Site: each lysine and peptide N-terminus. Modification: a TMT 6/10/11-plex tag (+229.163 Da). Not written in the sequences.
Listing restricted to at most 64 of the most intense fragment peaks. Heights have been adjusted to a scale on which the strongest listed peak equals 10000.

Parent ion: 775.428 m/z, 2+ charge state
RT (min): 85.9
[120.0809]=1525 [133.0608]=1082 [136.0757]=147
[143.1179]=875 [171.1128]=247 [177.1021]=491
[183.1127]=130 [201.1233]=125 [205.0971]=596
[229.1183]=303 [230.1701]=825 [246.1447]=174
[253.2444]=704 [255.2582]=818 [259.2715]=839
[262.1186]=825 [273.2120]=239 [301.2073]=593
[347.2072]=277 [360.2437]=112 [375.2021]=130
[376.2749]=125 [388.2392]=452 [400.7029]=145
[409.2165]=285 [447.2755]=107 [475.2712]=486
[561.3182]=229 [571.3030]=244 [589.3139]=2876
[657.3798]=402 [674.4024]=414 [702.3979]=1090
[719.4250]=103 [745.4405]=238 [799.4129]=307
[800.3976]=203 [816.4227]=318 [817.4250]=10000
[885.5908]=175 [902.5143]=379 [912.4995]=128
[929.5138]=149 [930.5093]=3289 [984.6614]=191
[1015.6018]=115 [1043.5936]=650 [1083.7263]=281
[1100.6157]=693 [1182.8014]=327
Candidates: {"ASSNLDLLGFGIN": "99%"}
Formula: C66[13C]4H113N16[15N]O22; Bond coverage: 11 of 12; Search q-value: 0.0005; Neutral mass: 1548.841 Da; Termini: one end was not made by the enzyme; Stretches of unproven order: F10-G11
Ion assignments: immonium F = 120.08, y1 = 133.06, internal LG-CO = 143.12, internal LG = 171.11, internal GF-CO = 177.10, internal GF = 205.10, y2-NH3 = 229.12, intact tag = 230.17, y2 = 246.14, internal GFG = 262.12, a1 = 273.21, b1 = 301.21, a2 = 360.24, internal LGFG = 375.20, b2 = 388.24, a3 = 447.28, b3 = 475.27, a4 = 561.32, b4-H2O = 571.30, b4 = 589.31, a5 = 674.40, b5 = 702.40, b6-H2O = 799.41, b6-NH3 = 800.40, b6 = 817.43, a7 = 902.51, b7-H2O = 912.50, b7 = 930.51, a8 = 1015.60, b8 = 1043.59, b9 = 1100.62

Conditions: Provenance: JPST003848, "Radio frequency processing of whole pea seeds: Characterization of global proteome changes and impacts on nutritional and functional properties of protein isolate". The sample material stems from Lathyrus oleraceus subsp. oleraceus. Sample details: material: seed protein isolate. enzyme=trypsin. The mass spectrometer used for acquisition was Q Exactive.